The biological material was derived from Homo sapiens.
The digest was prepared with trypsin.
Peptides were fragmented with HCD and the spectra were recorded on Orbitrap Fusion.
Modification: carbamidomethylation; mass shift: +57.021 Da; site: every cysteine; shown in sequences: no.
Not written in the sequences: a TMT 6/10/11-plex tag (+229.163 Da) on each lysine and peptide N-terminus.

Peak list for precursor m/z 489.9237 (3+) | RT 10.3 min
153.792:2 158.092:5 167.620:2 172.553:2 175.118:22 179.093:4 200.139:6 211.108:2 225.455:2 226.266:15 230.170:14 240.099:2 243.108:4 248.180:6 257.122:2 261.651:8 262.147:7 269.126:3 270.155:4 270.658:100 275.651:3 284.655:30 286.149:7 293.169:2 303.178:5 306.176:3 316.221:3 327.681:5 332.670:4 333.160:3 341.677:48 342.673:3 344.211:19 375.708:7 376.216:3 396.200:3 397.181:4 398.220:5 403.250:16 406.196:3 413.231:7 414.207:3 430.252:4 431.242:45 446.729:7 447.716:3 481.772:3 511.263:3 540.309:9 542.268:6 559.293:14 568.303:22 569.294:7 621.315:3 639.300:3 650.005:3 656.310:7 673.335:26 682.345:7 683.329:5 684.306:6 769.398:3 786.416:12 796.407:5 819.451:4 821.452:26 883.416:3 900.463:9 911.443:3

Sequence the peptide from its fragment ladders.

Charge 3+ and m/z 489.9237 put the neutral mass of the precursor at 1466.749 Da.

y ladder as read from the C-terminus, with water plus a proton (19.018) as the base:
y1 175.118: +156.100 = R
y2 303.178: +128.060 = Q
y4 559.293: +256.115 = a mass that would fit Q + Q
y5 673.335: +114.042 = N
y6 786.416: +113.081 = L/I
y7 900.463: +114.047 = N
Final y -> MH+: 567.29 = a gap, left open

Starting from a proton (1.007), the b series reads from the N-terminus:
b1 344.211: +343.204 = N with the terminal +229.16
b2 431.242: +87.031 = S
b3 568.303: +137.061 = H
b4 682.345: +114.042 = N

Reading, N- to C-terminus: NSHNLN[gap 256.115]QR (unresolved stretches are given as masses). Read L as L or I.

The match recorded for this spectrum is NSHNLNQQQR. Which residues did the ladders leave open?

256.115: QQ, 256.117 by calculation
Peptide mass: 1466.754 Da (calculated).

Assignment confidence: 99%
Fragment ions: 158.09: y1-NH3; 175.12: y1; 230.17: intact tag; 243.11: NQ internal; 257.12: QQ internal; 275.65: b3-H2O++; 284.66: b3++; 286.15: y2-NH3; 303.18: y2; 316.22: a1; 332.67: b4-H2O++; 333.16: b4-NH3++; 341.68: b4++; 344.21: b1; 398.22: b5++; 403.25: a2; 413.23: b2-H2O; 414.21: y3-NH3; 431.24: b2; 446.73: b6-NH3++; 540.31: a3; 542.27: y4-NH3; 559.29: y4; 568.30: b3; 656.31: y5-NH3; 673.34: y5; 682.35: b4; 769.40: y6-NH3; 786.42: y6; 900.46: y7